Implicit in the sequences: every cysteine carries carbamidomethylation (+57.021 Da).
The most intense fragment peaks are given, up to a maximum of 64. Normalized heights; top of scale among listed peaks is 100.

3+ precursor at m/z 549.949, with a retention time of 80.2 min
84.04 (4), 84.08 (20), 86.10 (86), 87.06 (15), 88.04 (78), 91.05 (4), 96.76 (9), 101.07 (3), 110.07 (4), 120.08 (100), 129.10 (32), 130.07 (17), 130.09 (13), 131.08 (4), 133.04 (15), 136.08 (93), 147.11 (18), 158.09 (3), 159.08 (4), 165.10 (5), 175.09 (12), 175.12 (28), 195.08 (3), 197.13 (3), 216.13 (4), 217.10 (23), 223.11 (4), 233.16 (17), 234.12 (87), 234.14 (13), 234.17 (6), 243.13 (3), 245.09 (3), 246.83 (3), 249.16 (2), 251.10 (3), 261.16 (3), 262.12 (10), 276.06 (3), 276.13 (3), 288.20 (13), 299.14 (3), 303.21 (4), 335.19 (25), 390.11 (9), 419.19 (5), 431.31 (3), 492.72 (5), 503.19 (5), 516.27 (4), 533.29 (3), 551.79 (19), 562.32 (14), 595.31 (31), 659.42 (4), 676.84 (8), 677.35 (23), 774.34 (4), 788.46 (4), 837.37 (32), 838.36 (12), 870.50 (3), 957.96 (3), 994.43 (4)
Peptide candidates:
* (-17.03)-QALYSANEEEVKKR (confidence 99%)
Modifications: cyclisation to pyroglutamate on the N-terminus; Elemental formula: C71H114N20O25; Monoisotopic mass: 1646.8264 Da; Cleavages seen: 9 of 13; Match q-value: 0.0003; Protein: Suppressor of forked domain-containing protein (TRIADDRAFT_59779, B3S6E7); Residues: 250-263; Neutral mass: 1646.825 Da; Stretches of unproven order: Q1-L3, N7-E8, E10-V11
Matched peaks: 84.04 [a(1)], 84.08 [K-NH3 immonium], 86.10 [L/I immonium], 87.06 [N immonium], 101.07 [Q immonium], 136.08 [Y immonium], 158.09 [y(1)-NH3], 175.12 [y(1)], 303.21 [y(2)], 431.31 [y(3)], 516.27 [y(8) 2+], 551.79 [y(9) 2+], 595.31 [y(10) 2+], 659.42 [y(5)], 676.84 [y(11) 2+], 788.46 [y(6)]

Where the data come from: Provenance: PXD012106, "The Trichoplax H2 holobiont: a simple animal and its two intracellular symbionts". Source species: Trichoplax sp. H2. Recorded for this sample: material: whole animals. The protease here was trypsin. Spectra from Q Exactive, fragmentation method HCD.